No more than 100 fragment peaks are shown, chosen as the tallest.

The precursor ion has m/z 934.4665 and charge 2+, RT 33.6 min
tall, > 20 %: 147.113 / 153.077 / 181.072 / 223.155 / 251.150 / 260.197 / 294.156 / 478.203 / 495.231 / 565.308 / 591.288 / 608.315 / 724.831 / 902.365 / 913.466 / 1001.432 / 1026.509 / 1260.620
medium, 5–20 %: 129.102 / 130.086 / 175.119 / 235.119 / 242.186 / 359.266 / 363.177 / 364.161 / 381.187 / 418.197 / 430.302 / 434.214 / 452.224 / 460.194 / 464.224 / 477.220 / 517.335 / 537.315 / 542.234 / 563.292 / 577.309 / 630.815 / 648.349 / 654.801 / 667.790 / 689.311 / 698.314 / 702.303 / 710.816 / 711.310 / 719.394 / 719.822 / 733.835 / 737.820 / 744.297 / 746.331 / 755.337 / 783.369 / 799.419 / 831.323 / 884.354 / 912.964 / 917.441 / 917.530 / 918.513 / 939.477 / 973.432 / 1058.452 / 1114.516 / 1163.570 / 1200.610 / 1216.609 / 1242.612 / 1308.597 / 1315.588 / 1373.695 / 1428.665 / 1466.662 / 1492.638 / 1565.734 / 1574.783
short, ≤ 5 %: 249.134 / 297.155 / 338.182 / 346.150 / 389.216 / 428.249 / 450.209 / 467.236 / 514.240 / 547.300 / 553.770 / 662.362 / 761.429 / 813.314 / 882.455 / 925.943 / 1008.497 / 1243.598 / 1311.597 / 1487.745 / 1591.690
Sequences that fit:
#1 (carb)-HLSNLPHSGYSDSAVLK, 0.99
Modified residues: carbamylation on the N-terminus; Formula: C81H126N24O27; Matched intensity: 53%; Protein match: Matrin-3 (MATR3, P43243); Protein positions: 499-515
Peak annotations: y_1 at 147.113, y_2 at 260.197, y_3 at 359.266, y_4 at 430.302, y_5 at 517.335, y_7 at 719.394, y_8 at 882.455, y_9 at 939.477, y_10 at 1026.509, y_11 at 1163.570, y_12 at 1260.620, y_12(2+) at 630.815, y_13 at 1373.695, y_14 at 1487.745, y_15 at 1574.783, b_1 at 181.072, b_2 at 294.156, b_3 at 381.187, b_4 at 495.231, b_5 at 608.315, b_13(2+) at 719.822, b_14(2+) at 755.337, y_1-H2O at 129.102, y_1-NH3 at 130.086, y_2-H2O at 242.186, y_10-H2O at 1008.497, y_12-H2O at 1242.612, y_12-NH3 at 1243.598, b_3-H2O at 363.177, b_4-H2O at 477.220, b_4-NH3 at 478.203, b_5-NH3 at 591.288, b_12-NH3(2+) at 667.790, b_13-H2O(2+) at 710.816, b_13-NH3(2+) at 711.310, b_14-NH3 at 1492.638, b_14-H2O(2+) at 746.331, a_1 at 153.077, a_4 at 467.236, PH internal at 235.119, LSNL internal at 428.249, PHSGY internal at 542.234

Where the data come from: Sample species: Homo sapiens. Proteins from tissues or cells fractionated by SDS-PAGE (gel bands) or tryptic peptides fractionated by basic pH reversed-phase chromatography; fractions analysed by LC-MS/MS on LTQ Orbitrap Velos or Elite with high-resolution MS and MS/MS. Experimental condition: clinical group: histologically normal; time: adult; material: natural killer cells; extract: basic reversed-phase peptide fractionation; method: basic reversed-phase fractionation, LTQ Orbitrap Elite; fraction: 10. The peptide ions were fragmented by HCD.